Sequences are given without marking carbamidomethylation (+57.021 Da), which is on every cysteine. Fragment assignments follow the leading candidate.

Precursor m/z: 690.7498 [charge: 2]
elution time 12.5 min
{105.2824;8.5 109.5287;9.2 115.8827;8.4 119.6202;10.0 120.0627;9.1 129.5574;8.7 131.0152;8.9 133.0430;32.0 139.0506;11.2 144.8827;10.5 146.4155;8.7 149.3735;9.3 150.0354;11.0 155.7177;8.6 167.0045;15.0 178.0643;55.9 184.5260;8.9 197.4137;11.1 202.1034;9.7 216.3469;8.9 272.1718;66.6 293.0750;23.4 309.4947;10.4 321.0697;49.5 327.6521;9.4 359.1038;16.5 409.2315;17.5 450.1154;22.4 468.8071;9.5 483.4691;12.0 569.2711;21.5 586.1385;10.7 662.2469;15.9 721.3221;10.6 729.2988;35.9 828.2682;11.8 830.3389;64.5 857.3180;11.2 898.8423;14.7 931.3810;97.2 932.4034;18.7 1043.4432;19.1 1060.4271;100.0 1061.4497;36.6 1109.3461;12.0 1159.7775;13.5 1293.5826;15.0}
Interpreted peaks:
272.1718	y2
409.2315	y3
569.2711	y4
729.2988	y5
830.3389	y6
931.3810	y7
1060.4271	y8
321.0697	b2
450.1154	b3
1109.3461	b8
133.0430	a1
293.0750	a2
Candidate peptides:
#1 CCETTCCHPR - near certain, 99%
Mods: only the fixed ones | Cleavages seen: 7 of 9 | Precursor neutral mass: 1379.485 Da | Order not shown by the fragments: P9-R10

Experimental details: The sample was sourced from Homo sapiens. The spectra were recorded with HCD fragmentation.